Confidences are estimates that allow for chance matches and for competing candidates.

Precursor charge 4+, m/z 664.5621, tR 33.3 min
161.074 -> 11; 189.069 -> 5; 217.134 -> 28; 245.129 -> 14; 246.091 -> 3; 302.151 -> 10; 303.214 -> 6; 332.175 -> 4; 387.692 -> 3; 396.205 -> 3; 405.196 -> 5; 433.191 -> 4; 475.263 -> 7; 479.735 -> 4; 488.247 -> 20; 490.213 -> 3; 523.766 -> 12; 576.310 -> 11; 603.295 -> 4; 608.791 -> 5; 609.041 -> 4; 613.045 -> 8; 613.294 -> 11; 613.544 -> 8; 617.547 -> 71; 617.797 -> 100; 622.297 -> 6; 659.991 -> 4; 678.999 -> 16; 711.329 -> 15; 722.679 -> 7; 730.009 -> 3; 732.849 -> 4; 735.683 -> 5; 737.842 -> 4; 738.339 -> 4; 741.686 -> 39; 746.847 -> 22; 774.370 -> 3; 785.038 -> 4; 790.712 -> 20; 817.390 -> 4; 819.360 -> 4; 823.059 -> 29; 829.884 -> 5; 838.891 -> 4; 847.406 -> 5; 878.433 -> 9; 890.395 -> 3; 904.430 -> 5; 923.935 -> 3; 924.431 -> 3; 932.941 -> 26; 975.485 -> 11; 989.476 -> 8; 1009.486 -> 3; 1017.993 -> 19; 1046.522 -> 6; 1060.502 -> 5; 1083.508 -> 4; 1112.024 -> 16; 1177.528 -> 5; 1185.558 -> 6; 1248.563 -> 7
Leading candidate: GMPFGMGLGNTSRSTDAPSQSTGDRK (prob. 0.99)
PTMs: none | Elemental formula: C107H175N35O40S2 | Calculated monoisotopic mass: 2654.2177 Da | Intensity explained: 82% | Bonds covered: 17 of 25 | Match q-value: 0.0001 | Neutral mass: 2654.219 Da | Residues the ladder does not order: G1-M2, T11-D16, G23-D24, R25-K26
Peak identities: {"y(2)+": 303.214, "y(4)+": 475.263, "y(5)+": 576.310, "y(6)++": 332.175, "y(7)++": 396.205, "y(8)+": 878.433, "y(9)+": 975.485, "y(9)++": 488.247, "y(10)+": 1046.522, "y(10)++": 523.766, "y(16)++": 847.406, "y(17)++": 904.430, "y(17)+++": 603.295, "y(18)++": 932.941, "y(18)+++": 622.297, "y(19)++": 989.476, "y(19)+++": 659.991, "y(20)++": 1017.993, "y(20)+++": 678.999, "y(21)++": 1083.508, "y(21)+++": 722.679, "y(22)++": 1112.024, "y(22)+++": 741.686, "y(23)++": 1185.558, "y(23)+++": 790.712, "y(24)+++": 823.059, "y(24)++++": 617.547, "b(2)+": 189.069, "b(4)+": 433.191, "b(5)+": 490.213, "y(7)-NH3+": 774.370, "y(7)-NH3++": 387.692, "y(9)-NH3++": 479.735, "y(16)-NH3++": 838.891, "y(18)-H2O++": 923.935, "y(18)-NH3++": 924.431, "y(20)-NH3++": 1009.486, "a(2)+": 161.074, "a(4)+": 405.196, "int PF-CO": 217.134, "int PF": 245.129, "int GMG": 246.091, "int PFG": 302.151, "y(24)++++ isotope": 617.797}

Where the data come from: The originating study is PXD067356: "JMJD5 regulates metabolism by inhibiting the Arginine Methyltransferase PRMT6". The study's record names Homo sapiens and Mus musculus. Conditions of this sample: genotype: JMJD5 wild type. Protein digestion was performed with trypsin. The measurements used Orbitrap Fusion Lumos as the mass spectrometer and HCD for fragmentation.